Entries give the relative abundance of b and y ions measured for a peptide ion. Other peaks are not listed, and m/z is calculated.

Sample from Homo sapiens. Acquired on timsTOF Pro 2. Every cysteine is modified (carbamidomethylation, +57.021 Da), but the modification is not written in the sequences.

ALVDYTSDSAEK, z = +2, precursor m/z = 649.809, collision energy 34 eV
347.193: 778 (y3), 399.224: 494 (b4), 549.251: 1000 (y5), 562.287: 646 (b5),
636.284: 348 (y6), 737.331: 399 (y7), 900.395: 652 (y8), 1015.421: 690 (y9),
1114.490: 500 (y10)

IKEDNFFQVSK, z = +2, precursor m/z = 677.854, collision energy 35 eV
333.213: 1000 (y3), 371.229: 432 (b3), 486.256: 416 (b4), 869.452: 189 (y7),
894.436: 642 (b7), 1022.494: 363 (b8), 1113.521: 779 (y9), 1121.563: 574 (b9),
1208.595: 353 (b10), 1241.616: 142 (y10)

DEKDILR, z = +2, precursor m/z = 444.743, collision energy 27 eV
288.203: 574 (y2), 401.287: 432 (y3), 488.199: 466 (b4), 516.314: 1000 (y4),
644.409: 938 (y5), 714.367: 642 (b6)

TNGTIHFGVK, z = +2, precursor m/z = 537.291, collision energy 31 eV
246.181: 794 (y2), 450.271: 527 (y4), 587.330: 1000 (y5), 624.310: 835 (b6),
700.414: 767 (y6), 771.378: 658 (b7), 801.462: 788 (y7), 858.483: 459 (y8)

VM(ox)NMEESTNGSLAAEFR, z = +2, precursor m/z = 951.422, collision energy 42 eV
451.230: 609 (y3), 522.267: 619 (y4), 593.304: 876 (y5), 706.388: 1000 (y6),
750.280: 914 (b6), 850.442: 724 (y8), 964.485: 914 (y9), 1065.532: 743 (y10),
1152.564: 695 (y11), 1281.607: 257 (y12), 1580.657: 609 (b15)

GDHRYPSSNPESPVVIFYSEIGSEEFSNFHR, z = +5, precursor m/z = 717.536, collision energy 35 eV
310.115: 513 (b3), 468.720: 670 (y7++), 576.757: 780 (y9++), 605.268: 749 (y10++),
620.771: 806 (b11++), 629.279: 476 (b5), 660.321: 523 (y5), 661.810: 749 (y11++),
664.287: 628 (b12++), 712.813: 864 (b13++), 762.347: 728 (b14++), 769.847: 681 (y13++),
807.390: 502 (y6), 811.882: 1000 (b15++), 813.364: 482 (b7), 851.379: 833 (y14++),
868.424: 670 (b16++), 924.913: 523 (y15++), 981.455: 325 (y16++), 1014.439: 571 (b9),
1065.475: 272 (y8), 1152.507: 456 (y9), 1209.528: 314 (y10), 1324.617: 110 (b24++),
1327.566: 345 (b12), 1538.687: 372 (y13)

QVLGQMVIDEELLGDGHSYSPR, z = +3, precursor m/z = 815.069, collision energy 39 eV
341.218: 593 (b3), 359.204: 500 (y3), 398.240: 841 (b4), 488.218: 824 (y9++),
522.267: 654 (y4), 526.298: 363 (b5), 544.760: 808 (y10++), 601.302: 588 (y11++),
609.299: 654 (y5), 657.339: 291 (b6), 665.823: 769 (y12++), 730.344: 907 (y13++),
756.407: 467 (b7), 787.858: 681 (y14++), 803.379: 868 (y7), 844.400: 775 (y15++),
893.934: 1000 (y16++), 917.954: 593 (b17++), 918.406: 692 (y8), 959.454: 648 (y17++),
975.428: 505 (y9), 1023.483: 802 (y18++), 1043.001: 423 (b19++), 1051.994: 549 (y19++),
1088.512: 901 (y10), 1108.536: 857 (y20++), 1201.596: 731 (y11), 1330.639: 599 (y12),
1687.792: 231 (y15)

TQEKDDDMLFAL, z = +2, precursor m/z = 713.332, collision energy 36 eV
350.207: 1000 (y3), 463.292: 964 (y4), 487.251: 681 (b4), 717.305: 801 (b6),
824.386: 461 (y7), 832.332: 901 (b7), 963.372: 695 (b8), 1076.456: 667 (b9),
1196.550: 596 (y10), 1223.525: 560 (b10), 1294.562: 560 (b11)

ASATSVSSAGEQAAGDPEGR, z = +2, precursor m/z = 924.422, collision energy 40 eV
331.161: 1000 (b4), 418.193: 615 (b5), 458.236: 776 (y4), 517.262: 750 (b6),
573.263: 820 (y5), 604.294: 590 (b7), 630.284: 468 (y6), 701.321: 346 (y7),
762.363: 936 (b9), 772.358: 615 (y8), 819.384: 551 (b10), 900.417: 936 (y9),
948.427: 545 (b11), 1029.460: 404 (y10), 1076.485: 994 (b12), 1086.481: 64 (y11),
1147.523: 461 (b13), 1157.518: 314 (y12), 1331.582: 321 (y14), 1430.651: 391 (y15),
1618.730: 968 (y17)